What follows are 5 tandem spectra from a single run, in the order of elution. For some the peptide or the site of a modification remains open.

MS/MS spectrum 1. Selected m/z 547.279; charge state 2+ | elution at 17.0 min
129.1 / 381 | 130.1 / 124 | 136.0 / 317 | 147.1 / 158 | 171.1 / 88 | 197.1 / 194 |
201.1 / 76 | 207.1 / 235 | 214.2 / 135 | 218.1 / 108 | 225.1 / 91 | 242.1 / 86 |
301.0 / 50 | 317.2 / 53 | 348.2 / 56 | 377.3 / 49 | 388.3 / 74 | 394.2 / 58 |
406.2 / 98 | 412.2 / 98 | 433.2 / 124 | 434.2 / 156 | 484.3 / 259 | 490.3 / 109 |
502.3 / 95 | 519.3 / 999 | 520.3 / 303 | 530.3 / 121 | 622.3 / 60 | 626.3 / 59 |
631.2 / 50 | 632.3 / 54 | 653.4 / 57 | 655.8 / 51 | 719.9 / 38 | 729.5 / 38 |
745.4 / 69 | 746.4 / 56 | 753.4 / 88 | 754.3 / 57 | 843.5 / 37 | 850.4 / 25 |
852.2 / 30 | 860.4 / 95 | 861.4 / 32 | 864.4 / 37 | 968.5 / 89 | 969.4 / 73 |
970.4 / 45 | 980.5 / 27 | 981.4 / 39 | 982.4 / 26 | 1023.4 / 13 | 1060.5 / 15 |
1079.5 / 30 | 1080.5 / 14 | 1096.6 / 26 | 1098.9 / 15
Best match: not identified

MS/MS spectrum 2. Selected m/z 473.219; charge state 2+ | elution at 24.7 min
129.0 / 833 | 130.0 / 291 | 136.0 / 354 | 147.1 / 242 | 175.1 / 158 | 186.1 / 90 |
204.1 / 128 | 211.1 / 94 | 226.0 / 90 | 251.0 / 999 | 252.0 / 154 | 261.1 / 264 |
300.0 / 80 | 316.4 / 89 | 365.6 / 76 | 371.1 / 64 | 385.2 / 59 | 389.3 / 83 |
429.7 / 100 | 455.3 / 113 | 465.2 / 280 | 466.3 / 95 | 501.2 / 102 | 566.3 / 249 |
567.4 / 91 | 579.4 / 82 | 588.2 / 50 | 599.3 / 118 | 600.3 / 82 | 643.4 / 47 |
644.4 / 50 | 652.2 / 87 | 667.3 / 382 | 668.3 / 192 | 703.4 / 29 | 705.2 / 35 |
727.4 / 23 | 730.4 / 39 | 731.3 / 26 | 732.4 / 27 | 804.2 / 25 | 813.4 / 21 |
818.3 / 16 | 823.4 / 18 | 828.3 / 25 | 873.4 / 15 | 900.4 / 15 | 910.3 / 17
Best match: DYTTGFGGK (0.85); else none of these (0.15)
Fragment matches: y1 (147.1); y2 (204.1); y5 (465.2); y6 (566.3); y7 (667.3); y1-H2O (129.0); y2-H2O (186.1); y8-NH3 (813.4); a2 (251.0); y3 or b2-H2O (261.1); immonium Y (136.0); y5 13C (466.3); y6 13C (567.4); y7 13C (668.3)

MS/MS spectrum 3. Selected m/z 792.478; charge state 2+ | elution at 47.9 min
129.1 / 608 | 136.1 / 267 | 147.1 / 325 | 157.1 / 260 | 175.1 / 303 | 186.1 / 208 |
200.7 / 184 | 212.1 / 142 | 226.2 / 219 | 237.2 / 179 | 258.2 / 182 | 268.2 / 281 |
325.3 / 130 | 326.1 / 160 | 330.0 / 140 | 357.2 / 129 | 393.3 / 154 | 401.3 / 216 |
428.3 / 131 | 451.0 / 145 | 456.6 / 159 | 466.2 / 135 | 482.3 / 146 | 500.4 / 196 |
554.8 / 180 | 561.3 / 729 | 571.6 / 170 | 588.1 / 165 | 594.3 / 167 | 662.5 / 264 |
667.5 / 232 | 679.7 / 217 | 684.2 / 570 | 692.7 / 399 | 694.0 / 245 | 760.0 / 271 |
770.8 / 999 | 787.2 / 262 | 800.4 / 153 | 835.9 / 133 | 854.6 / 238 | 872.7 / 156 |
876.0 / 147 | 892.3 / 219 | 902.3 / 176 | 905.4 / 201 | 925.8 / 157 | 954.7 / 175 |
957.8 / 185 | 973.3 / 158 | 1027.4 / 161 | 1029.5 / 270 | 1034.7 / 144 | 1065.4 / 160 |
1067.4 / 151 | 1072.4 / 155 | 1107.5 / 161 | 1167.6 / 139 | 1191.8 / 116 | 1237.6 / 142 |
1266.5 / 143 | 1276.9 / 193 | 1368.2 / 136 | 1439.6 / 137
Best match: AEITRLIKEELIR (0.45); else none of these (0.55)
Fragment matches: y1 (175.1); y3 (401.3); y6 (787.2); y7++ (451.0); y11++ (692.7); b6 (684.2); y1-H2O (157.1)

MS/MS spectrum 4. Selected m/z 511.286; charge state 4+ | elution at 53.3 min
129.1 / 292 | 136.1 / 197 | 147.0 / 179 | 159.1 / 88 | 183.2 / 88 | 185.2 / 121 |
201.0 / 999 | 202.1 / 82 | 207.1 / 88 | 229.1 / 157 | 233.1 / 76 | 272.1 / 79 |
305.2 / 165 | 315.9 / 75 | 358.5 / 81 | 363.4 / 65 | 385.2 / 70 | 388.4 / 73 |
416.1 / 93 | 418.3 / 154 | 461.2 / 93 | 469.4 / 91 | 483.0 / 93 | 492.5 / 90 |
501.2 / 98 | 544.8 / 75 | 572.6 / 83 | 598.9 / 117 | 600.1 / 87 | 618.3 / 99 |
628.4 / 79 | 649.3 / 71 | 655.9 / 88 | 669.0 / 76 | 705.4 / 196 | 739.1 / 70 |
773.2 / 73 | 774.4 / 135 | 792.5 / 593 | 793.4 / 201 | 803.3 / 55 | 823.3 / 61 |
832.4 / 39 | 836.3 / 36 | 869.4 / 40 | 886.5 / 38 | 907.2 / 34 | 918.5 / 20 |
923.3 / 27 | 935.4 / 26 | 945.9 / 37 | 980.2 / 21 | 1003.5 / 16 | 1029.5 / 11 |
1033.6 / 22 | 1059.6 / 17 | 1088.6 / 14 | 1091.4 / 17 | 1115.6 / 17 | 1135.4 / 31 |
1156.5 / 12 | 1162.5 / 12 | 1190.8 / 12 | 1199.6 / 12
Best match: no reliable match

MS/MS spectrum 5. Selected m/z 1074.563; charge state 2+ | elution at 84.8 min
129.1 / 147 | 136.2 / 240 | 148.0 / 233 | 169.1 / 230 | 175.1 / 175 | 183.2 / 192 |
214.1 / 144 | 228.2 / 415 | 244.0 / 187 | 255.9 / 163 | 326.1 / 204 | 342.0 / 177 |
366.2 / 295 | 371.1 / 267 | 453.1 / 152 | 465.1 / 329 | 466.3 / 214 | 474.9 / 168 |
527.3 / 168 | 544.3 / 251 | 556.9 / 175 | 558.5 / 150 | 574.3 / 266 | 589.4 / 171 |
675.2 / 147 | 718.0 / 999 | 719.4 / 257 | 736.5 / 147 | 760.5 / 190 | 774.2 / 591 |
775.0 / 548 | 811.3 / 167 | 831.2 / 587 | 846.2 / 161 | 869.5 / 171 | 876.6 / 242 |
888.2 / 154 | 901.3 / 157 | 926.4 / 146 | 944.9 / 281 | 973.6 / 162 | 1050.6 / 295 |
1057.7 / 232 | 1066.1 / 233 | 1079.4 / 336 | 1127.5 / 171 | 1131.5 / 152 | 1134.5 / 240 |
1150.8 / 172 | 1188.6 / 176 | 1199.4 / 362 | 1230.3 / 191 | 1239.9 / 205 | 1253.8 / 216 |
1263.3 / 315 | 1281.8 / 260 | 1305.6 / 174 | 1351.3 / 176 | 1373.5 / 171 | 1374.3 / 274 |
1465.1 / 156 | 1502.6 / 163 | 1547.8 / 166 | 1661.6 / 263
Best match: unknown

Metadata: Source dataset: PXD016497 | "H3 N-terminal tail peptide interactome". Organism: Xenopus laevis. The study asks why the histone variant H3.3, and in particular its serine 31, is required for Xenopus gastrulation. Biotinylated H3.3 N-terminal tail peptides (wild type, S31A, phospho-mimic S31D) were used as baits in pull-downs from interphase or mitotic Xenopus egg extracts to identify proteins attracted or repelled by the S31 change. Experimental condition: material: egg extract; extract: biotinylated H3.3 N-terminal tail peptide pull-down, streptavidin beads. Digest: trypsin. Instrument = Orbitrap Fusion; fragmentation = HCD. Fragments were measured at unit resolution, so match them within 0.5 m/z.